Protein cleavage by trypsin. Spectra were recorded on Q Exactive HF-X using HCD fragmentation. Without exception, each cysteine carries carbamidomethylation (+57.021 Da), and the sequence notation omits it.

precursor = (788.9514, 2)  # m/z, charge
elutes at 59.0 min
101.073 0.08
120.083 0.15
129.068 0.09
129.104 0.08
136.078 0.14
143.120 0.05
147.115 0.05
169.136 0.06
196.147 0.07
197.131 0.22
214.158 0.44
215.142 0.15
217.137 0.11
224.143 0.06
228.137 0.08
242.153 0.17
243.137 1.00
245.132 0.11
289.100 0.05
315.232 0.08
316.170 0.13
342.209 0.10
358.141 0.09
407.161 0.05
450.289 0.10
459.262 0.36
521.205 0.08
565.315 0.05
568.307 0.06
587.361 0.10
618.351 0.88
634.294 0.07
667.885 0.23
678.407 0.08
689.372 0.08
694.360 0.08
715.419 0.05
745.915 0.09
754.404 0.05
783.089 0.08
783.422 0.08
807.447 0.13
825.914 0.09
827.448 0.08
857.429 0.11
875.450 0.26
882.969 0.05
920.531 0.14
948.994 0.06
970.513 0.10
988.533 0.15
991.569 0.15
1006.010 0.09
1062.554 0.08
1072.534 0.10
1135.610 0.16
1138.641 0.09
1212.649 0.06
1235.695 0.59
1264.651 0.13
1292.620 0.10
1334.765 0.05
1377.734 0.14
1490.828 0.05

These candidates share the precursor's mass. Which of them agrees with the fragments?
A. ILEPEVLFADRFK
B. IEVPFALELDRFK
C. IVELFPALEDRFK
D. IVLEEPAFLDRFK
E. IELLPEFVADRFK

B, i.e. IEVPFALELDRFK. Compare the matched b and y ions: 4 for A, 13 for B, 8 for C, 3 for D and 6 for E.

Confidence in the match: 99%
Fragment ions:
- 147.115: y_1
- 450.289: y_3
- 565.315: y_4
- 678.407: y_5
- 807.447: y_6
- 920.531: y_7
- 991.569: y_8
- 1138.641: y_9
- 1235.695: y_10
- 618.351: y_10 2+
- 1334.765: y_11
- 667.885: y_11 2+
- 243.137: b_2
- 342.209: b_3
- 129.104: y_1-H2O
- 215.142: a_2
- 169.136: internal VP-CO
- 197.131: internal VP
- 217.137: internal PF-CO
- 245.132: internal PF
- 316.170: internal PFA
- 120.083: F immonium
Apparently also in the isolation window: QIINDQYILEFICQKPNTK (3+, m/z 789.08): b_2 242.153, y_4 459.262, y_5 587.361, y_6 715.419, y_7 875.450, y_8 988.533, y_9 1135.610, y_10 1264.651, y_11 1377.734, y_12 1490.828